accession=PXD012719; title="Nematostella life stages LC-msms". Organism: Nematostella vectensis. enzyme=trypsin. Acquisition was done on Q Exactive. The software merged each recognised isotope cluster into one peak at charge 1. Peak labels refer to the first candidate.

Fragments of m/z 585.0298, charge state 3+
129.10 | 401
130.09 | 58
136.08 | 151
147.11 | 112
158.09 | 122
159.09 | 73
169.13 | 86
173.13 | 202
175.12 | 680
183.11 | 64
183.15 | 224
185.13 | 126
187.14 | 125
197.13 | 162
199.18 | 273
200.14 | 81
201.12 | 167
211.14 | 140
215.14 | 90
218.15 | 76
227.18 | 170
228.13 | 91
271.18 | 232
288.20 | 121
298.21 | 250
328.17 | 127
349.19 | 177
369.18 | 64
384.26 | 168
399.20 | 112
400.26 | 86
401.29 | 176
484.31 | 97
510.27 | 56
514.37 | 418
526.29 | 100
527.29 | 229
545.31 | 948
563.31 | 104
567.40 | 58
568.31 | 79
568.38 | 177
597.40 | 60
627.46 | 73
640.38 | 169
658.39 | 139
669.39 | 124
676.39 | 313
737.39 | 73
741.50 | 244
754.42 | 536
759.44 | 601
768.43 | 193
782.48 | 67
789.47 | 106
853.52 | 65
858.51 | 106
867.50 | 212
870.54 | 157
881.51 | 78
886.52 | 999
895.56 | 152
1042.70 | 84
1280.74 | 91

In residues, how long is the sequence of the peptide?
The peptide has 16 residues.

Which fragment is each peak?
129.10 [y1-H2O] | 130.09 [y1-NH3] | 147.11 [y1] | 169.13 [b3-H2O++] | 199.18 [a2] | 200.14 [y2-H2O] | 201.12 [y2-NH3] | 218.15 [y2] | 227.18 [b2] | 328.17 [int. PVM] | 349.19 [y3] | 399.20 [int. PVMA] | 484.31 [b4] | 545.31 [y5] | 597.40 [b5] | 658.39 [y6] | 759.44 [y7] | 858.51 [y8] | 895.56 [b8]

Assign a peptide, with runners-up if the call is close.
LIKEIINAVTIPVMAK, very likely, 90%

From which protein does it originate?
pyridoxal 5'-phosphate synthase (glutamine hydrolyzing) (NEMVEDRAFT_v1g194582, A7SXL5), residues 101 to 116.

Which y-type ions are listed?
y1, y2, y3, y5, y6, y7 and y8.

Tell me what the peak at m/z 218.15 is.
mz=218.15; ion=y2; description=the last 2 residues (AK), charge 1+